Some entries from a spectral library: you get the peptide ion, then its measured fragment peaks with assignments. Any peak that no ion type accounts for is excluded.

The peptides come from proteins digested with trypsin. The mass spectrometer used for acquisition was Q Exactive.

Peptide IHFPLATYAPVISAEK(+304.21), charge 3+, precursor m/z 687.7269
110.072; 100.0 imm H
136.076; 80.9 imm Y
169.133; 45.3 int(PV-CO)
197.129; 37.5 int(PV)
211.144; 3.9 int(PL)
251.150; 30.1 b(2)
282.181; 12.2 int(PLA)
285.135; 4.3 int(HF)
305.208; 7.1 intact tag
398.220; 31.5 b(3)
451.316; 42.7 y(1)
551.319; 5.8 y(8)-NH3++
562.349; 4.2 y(2)-H2O
580.356; 18.6 y(2)
651.394; 14.4 y(3)
679.390; 5.4 b(6)
738.423; 37.1 y(4)
762.427; 15.1 b(7)-H2O
780.441; 7.4 b(7)
851.509; 20.3 y(5)
943.491; 6.0 b(8)
1014.533; 19.5 b(9)
Probability: 0.99

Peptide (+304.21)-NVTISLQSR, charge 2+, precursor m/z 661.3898
101.071; 9.7 imm Q
112.087; 20.7 imm R-NH3
158.092; 30.9 y(1)-NH3
175.118; 87.5 y(1)
245.124; 10.0 y(2)-NH3
262.151; 7.5 y(2)
329.181; 6.4 int(SLQ)
373.186; 7.8 y(3)-NH3
391.253; 6.7 a(1)
419.251; 100.0 b(1)
490.325; 24.6 a(2)
503.290; 18.1 y(4)
518.320; 18.9 b(2)
590.326; 23.2 y(5)
601.363; 6.9 b(3)-H2O
619.368; 18.7 b(3)
652.381; 6.7 precursor-H2O++
652.874; 18.2 precursor-NH3++
653.372; 22.8 precursor-NH3++ iso1
703.408; 21.7 y(6)
804.456; 49.3 y(7)
903.522; 47.6 y(8)
Probability: 0.99

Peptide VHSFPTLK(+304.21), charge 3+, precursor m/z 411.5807
110.071; 47.1 imm H
171.113; 4.1 int(PT-CO)
181.097; 11.4 int(PT-H2O)
199.108; 3.8 int(PT)
209.139; 11.5 a(2)
225.098; 16.8 int(HS)
237.134; 80.5 b(2)
305.209; 3.8 intact tag
306.154; 26.2 b(3)-H2O
324.167; 41.0 b(3)
354.157; 4.7 int(HSF-H2O)
372.168; 4.3 int(HSF)
443.238; 12.1 a(4)
451.314; 100.0 y(1)
453.223; 31.2 b(4)-H2O
471.234; 31.7 b(4)
564.400; 24.1 y(2)
651.324; 10.8 b(6)-H2O
669.336; 2.6 b(6)
Probability: 0.98